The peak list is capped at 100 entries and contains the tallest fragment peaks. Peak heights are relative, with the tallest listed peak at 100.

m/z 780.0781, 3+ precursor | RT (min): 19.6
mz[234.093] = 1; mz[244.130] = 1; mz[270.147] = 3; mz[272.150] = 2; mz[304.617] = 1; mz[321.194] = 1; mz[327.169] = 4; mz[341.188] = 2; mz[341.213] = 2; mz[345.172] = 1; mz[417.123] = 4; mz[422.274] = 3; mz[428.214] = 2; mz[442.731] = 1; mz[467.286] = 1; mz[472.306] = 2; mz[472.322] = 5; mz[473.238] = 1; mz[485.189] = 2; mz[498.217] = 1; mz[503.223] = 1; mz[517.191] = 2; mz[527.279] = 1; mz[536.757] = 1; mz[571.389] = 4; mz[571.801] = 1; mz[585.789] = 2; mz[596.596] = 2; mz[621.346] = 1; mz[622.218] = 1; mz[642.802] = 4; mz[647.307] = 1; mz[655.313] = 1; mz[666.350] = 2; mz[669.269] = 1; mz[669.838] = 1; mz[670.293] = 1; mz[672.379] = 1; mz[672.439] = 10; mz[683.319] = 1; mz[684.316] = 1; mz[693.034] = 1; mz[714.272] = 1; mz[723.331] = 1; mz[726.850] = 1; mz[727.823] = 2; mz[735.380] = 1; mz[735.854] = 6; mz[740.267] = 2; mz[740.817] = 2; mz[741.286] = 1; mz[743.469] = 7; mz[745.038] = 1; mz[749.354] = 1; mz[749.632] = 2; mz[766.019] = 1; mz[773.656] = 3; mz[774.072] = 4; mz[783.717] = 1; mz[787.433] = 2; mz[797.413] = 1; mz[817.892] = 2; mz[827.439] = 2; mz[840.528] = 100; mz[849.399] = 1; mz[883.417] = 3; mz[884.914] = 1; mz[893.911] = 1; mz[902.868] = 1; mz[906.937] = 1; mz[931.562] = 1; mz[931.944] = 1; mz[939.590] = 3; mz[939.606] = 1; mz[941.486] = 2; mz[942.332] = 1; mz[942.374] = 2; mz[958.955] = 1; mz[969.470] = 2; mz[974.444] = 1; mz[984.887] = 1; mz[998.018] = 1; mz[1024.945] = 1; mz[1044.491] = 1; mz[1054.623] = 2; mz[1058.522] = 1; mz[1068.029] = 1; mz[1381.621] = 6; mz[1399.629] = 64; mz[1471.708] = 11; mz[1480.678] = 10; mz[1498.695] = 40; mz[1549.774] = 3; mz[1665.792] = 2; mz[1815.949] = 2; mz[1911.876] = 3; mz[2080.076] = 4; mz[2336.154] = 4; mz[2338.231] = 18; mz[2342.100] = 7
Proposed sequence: TGVSITTHSVDADDVPATVALIR (very high, 99%)
Molecular formula: C100H168N28O36
Monoisotopic mass: 2337.2176 Da
Precursor mass error: -2.2 ppm
Share of listed intensity explained: 63%
From protein: Saccharopine dehydrogenase (Amuc_0148, B2ULU8)
Protein's organism: Akkermansia muciniphila
Observed mass: 2337.212 Da
Annotation: 472.322 [y4], 571.389 [y5], 672.439 [y6], 743.469 [y7], 840.528 [y8], 939.606 [y9], 1054.623 [y10], 345.172 [b4], 797.413 [b8], 442.731 [b9²⁺], 642.802 [b13²⁺], 1399.629 [b14], 1498.695 [b15], 969.470 [b20²⁺], 669.838 [y13-NH3²⁺], 327.169 [b4-H2O], 1381.621 [b14-H2O], 1480.678 [b15-H2O], 774.072 [precursor-H2O³⁺], 244.130 [int GVS], 417.123 [int DADD]

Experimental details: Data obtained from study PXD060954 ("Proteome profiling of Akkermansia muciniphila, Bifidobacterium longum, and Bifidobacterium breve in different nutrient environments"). Source organism: Akkermansia muciniphila ATCC BAA-835. Conditions of this sample: strain: ATCC BAA-835; treatment: monoculture; medium: BHI base medium; material: cell pellet; time: 24 h. Proteins were digested with trypsin. The instrument used was timsTOF Pro.